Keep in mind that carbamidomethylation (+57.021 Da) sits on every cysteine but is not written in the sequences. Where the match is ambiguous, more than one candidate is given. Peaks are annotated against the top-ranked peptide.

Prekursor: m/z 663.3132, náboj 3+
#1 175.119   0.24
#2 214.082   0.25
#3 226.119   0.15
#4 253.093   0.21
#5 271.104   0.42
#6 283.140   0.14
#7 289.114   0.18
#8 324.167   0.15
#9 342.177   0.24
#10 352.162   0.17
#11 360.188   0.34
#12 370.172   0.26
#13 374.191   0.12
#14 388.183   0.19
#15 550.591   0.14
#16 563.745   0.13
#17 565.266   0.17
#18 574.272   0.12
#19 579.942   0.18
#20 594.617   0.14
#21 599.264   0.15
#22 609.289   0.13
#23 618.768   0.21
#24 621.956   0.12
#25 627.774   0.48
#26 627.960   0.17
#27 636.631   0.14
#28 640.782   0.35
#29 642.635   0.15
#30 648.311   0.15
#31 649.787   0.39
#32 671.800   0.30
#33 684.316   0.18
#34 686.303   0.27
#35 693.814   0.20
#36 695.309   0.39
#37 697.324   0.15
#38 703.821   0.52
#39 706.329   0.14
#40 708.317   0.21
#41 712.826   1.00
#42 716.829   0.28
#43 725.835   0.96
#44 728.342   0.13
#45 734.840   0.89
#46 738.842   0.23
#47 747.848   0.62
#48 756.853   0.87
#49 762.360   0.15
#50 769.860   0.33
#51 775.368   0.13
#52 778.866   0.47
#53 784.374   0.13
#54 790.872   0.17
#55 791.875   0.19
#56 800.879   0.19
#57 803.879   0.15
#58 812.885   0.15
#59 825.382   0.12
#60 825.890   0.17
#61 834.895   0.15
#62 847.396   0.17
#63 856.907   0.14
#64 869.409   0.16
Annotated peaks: 175.119 y1 +R | 374.191 y6 2+ | 800.879 y15 2+ | 289.114 b4 | 388.183 b5 +V | 791.875 y15-H2O 2+ | 214.082 b3-H2O | 271.104 b4-H2O | 370.172 b5-H2O | 360.188 a5
Possible identities:
  GSSGVGLTAAVTTDRETGER, carrying an aluminium ion in place of three protons (+23.958 Da) at an undetermined site: uncertain, 40%
Measured neutral mass: 1986.918 Da

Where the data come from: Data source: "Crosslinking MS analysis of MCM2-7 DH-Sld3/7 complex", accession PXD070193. Origin (species): Saccharomyces cerevisiae. Recorded for this sample: run type: fraction series; material: purified MCM2-7 double hexamer-Sld3/Sld7 protein complex; treatment: BS3 crosslinking; dose: 5 mM BS3; extract: tryptic peptides, size exclusion enriched crosslinked peptides; fraction: SEC fraction 10. Proteolytic enzyme: trypsin. Instrument for these spectra: Orbitrap Fusion Lumos.